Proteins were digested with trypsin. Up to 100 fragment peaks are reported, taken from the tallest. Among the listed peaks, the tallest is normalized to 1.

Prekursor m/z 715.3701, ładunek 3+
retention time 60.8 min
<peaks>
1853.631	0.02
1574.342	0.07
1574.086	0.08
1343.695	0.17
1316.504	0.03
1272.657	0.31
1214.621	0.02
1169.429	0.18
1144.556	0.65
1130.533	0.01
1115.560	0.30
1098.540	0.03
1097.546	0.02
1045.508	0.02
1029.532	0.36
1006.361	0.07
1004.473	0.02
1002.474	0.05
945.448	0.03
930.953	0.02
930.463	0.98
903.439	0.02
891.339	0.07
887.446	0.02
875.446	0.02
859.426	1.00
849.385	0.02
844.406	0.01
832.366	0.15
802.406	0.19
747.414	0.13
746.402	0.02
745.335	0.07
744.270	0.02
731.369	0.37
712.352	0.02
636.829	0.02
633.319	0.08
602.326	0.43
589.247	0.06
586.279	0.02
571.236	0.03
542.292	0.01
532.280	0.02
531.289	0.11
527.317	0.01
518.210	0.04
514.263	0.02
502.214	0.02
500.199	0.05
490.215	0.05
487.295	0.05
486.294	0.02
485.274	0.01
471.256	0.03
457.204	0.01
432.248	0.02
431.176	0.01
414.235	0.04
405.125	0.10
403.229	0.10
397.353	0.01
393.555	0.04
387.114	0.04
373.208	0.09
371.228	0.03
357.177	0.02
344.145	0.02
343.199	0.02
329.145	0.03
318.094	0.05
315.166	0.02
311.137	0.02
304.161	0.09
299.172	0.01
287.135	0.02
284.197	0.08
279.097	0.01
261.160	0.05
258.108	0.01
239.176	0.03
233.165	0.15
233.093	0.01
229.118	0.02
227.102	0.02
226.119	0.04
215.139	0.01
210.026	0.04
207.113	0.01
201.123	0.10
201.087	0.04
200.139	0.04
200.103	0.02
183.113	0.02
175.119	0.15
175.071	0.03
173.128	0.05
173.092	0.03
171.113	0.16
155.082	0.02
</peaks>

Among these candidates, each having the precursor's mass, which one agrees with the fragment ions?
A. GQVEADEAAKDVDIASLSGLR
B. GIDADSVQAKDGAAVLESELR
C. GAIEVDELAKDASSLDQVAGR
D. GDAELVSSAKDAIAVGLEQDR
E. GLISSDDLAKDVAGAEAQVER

Best fit: E

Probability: 90%
Annotation: y8 859.426; y9 930.463; y11 1144.556; y5 602.326; y6 731.369; y10 1029.532; y12 1272.657; b11 1115.560; y7 802.406; y13 1343.695; b2 171.113; y1 175.119; y4 531.289; internal-IS 201.123; y3 403.229; internal-SSDD 405.125; y2 304.161; b3 284.197; internal-SDD 318.094; internal-IS-CO 173.128; internal-AE 201.087; internal-AK 200.139; internal-AKDV 414.235; internal-EAQ 329.145; b4 371.228; internal-AE-CO 173.092; internal-SS 175.071; b11-NH3 1098.540; b12 1214.621; b11-H2O 1097.546; y4-NH3 514.263; internal-DL 229.118; internal-DDL 344.145; internal-AKD 315.166; internal-IS-H2O 183.113; y12^2 636.829; y2-NH3 287.135; internal-EAQ-H2O 311.137; internal-AQ 200.103; y18^2 930.953; y6-H2O^2 357.177; internal-KDV 343.199; internal-GAE 258.108; internal-SDDL 431.176; internal-AQV 299.172